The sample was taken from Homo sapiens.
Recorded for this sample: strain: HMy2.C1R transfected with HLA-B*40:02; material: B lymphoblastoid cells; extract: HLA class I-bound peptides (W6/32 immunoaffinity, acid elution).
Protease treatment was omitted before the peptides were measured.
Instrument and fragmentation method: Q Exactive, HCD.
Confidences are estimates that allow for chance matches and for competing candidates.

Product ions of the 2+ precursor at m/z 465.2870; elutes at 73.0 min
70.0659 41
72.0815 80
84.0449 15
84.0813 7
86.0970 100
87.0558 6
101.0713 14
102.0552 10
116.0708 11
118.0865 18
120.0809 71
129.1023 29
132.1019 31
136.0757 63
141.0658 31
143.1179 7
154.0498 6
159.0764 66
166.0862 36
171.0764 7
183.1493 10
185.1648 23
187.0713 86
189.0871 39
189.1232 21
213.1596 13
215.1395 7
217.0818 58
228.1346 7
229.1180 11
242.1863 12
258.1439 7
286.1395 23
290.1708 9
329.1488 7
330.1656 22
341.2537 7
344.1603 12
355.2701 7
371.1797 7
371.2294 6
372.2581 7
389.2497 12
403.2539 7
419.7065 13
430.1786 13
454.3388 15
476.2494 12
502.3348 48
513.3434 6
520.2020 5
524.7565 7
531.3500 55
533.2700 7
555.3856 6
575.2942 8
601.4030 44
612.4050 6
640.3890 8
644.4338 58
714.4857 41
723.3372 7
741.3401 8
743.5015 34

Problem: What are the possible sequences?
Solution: GEVIKITGL - 99%

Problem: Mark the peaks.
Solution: 86.0970 [L/I immonium]; 187.0713 [b2]; 72.0815 [V immonium]; 159.0764 [a2]; 644.4338 [y6]; 531.3500 [y5]; 743.5015 [y7]; 132.1019 [y1]; 185.1648 [internal VI-CO]; 286.1395 [b3]; 189.1232 [y2]; 84.0449 [E-H2O immonium]; 454.3388 [internal VIKI]; 213.1596 [internal VI]; 242.1863 [internal IK]; 229.1180 [internal EV]; 102.0552 [E immonium]; 290.1708 [y3]; 372.2581 [y7++]; 258.1439 [a3]; 403.2539 [y4]; 215.1395 [internal IT]; 355.2701 [internal IKI]; 84.0813 [K-NH3 immonium]; 341.2537 [internal VIK]; 513.3434 [y5-H2O]; 371.2294 [b7++]